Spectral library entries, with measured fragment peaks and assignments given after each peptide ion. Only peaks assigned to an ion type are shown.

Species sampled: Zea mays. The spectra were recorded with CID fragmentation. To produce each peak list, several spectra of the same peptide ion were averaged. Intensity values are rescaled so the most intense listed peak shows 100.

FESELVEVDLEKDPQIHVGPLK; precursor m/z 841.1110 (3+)
249.119	30	a2
277.113	34	b2
330.160	10	internal SEL
364.144	14	b3
414.264	10	y4
459.204	7	internal ESEL
465.191	7	a4
475.175	16	b4-18
493.185	25	b4
494.792	24	y9^2
513.333	10	y5
578.274	18	a5
588.257	10	b5-18
606.267	30	b5
650.387	14	y6
677.342	8	a6
680.874	6	y12^2
687.322	11	b6-18
705.336	22	b6
737.413	9	y13^2
749.064	17	y20^3
763.473	6	y7
794.928	20	y14^2
834.377	15	b7
835.096	19	parent-18^3
844.461	24	y15^2
908.982	55	y16^2
958.515	59	y17^2
988.580	23	y9
1015.057	36	y18^2
1079.579	18	y19^2
1103.608	9	y10
1123.093	100	y20^2
1187.615	16	y21^2
Assignment confidence: 0.99

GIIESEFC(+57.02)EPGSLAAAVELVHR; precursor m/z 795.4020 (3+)
284.192	22	b3
411.239	18	y3
413.232	23	b4
500.263	22	b5
524.170	9	internal SEFC(+57.02)
524.320	18	y4
583.333	14	y11^2
601.308	11	a6
611.291	16	b6-18
629.304	24	b6
653.365	49	y5
660.365	100	y13^2
715.881	17	y14-18^2
716.382	19	y14-17^2
724.885	29	y14^2
725.390	31	y14^2 iso1
738.692	23	y20^3
752.429	44	y6
776.372	18	b7
804.899	50	y15^2
805.404	61	y15^2 iso1
823.464	58	y7
878.432	58	y16^2
878.936	74	y16^2 iso1
894.501	46	y8
942.953	32	y17^2
965.538	52	y9
986.470	75	y18^2
1041.987	13	y19-18^2
1042.486	18	y19-17^2
1050.988	61	y19^2
1065.446	16	b9
1078.626	17	y10
1107.533	13	y20^2
1319.730	24	y13
Assignment confidence: 0.99

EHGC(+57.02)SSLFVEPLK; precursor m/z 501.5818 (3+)
320.607	23	b6-18^2
357.241	45	y3
468.274	47	y4-18
484.155	19	b4
486.288	61	y4
553.164	18	b5-18
571.181	32	b5
585.348	100	y5
586.360	20	y5 iso1
640.203	86	b6-18
658.212	84	b6
732.418	98	y6
743.304	26	a7
753.283	37	b7-18
771.304	31	b7
845.500	27	y7
918.368	32	b8
Assignment confidence: 0.99

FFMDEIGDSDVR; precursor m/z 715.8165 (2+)
267.143	21	a2
274.185	8	y2
295.137	19	b2
376.115	8	internal MDE
426.178	7	b3
476.242	6	y4
523.174	5	internal FMDE
541.203	21	b4
568.739	6	y10^2
591.260	12	y5
631.262	4	y6-17
642.247	14	a5
642.273	10	y11^2
648.288	100	y6
670.242	25	b5
706.799	9	parent-18^2
707.286	7	parent-17^2
761.370	57	y7
783.324	19	b6
872.390	6	y8-18
890.414	37	y8
987.430	4	y9-18
988.431	5	y9-17
1005.440	68	y9
1136.479	54	y10
1139.446	5	b10-18
Assignment confidence: 0.99